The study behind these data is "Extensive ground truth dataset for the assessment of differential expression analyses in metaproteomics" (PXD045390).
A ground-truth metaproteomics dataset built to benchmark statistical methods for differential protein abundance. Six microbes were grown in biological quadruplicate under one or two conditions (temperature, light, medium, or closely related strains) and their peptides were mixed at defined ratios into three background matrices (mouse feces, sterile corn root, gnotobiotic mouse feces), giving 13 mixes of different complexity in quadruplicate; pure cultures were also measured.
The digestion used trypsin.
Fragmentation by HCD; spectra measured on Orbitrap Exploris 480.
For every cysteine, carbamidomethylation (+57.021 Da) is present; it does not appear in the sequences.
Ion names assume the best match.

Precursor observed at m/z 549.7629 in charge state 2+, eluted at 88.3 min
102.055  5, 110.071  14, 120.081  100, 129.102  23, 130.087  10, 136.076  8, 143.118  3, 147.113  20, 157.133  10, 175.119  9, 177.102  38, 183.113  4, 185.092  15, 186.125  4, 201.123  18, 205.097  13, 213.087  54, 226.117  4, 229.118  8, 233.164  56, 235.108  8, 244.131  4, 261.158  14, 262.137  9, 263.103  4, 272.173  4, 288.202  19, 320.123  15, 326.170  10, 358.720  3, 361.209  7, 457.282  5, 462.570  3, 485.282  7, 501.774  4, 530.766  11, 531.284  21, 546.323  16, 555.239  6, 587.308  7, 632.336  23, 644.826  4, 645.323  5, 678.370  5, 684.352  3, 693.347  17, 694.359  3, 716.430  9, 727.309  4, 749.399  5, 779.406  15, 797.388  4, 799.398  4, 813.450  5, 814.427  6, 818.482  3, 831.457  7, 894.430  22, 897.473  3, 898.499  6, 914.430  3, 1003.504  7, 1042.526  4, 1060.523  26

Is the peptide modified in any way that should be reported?
No modifications to list.

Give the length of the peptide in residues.
Its length is 10 residues.

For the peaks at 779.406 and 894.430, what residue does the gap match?
The gap comes to 115.024. The residue that fits is aspartate (D), residue mass 115.027.

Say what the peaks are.
120.081  Imm-F
177.102  a2
632.336  y6
894.430  y8
531.284  y5
288.202  y2
779.406  y7
320.123  b3
205.097  b2
175.119  y1

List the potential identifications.
GFDFTGADLR
Conf.: confident
Likely also present: LFPDIGGDDGLGKVDK [z=3] - y1 147.113, b2 261.158, y2 262.137, y3 361.209, y5 546.323, y7 716.430, y8 831.457, y10 1003.504, y11 1060.523